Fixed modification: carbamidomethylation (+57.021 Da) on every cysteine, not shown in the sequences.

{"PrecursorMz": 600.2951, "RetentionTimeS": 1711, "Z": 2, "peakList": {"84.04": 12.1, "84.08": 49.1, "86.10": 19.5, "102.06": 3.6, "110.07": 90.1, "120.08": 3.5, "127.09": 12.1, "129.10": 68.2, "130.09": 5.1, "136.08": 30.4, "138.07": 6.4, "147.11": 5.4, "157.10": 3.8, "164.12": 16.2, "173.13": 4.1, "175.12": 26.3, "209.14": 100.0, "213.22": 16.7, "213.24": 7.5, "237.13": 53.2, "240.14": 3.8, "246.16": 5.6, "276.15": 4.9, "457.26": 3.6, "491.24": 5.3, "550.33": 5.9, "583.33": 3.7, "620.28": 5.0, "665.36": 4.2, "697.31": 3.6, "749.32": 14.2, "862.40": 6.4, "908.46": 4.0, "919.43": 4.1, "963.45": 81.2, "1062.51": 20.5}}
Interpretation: HVTLEEMQGR
Estimated confidence: very high, 99%
Formula: C49H82N16O17S
Calculated mass: 1198.5765 Da
Precursor mass error: -0.7 ppm
Intensity explained: 62%
Backbone bonds with an ion: 7 of 9
Observed mass: 1198.576 Da
Order not shown by the fragments: M7-G9
What each peak is:
* 84.04 = immonium E-H2O
* 86.10 = immonium L/I
* 102.06 = immonium E
* 110.07 = immonium H
* 175.12 = y1
* 209.14 = a2
* 237.13 = b2
* 491.24 = y4
* 620.28 = y5
* 749.32 = y6
* 862.40 = y7
* 963.45 = y8
* 1062.51 = y9

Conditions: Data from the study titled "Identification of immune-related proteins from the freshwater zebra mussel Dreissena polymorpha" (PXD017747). Source organism: Dreissena polymorpha. Hemolymph centrifuged into hemocytes (Tri-reagent extraction) and plasma (acetone precipitation); short SDS-PAGE migration, single band, trypsin digestion; nanoLC C18 90 min gradient, Q Exactive HF data-dependent Top20, spectral counting. Proteins were digested with trypsin. The measurements were made on Q Exactive HF.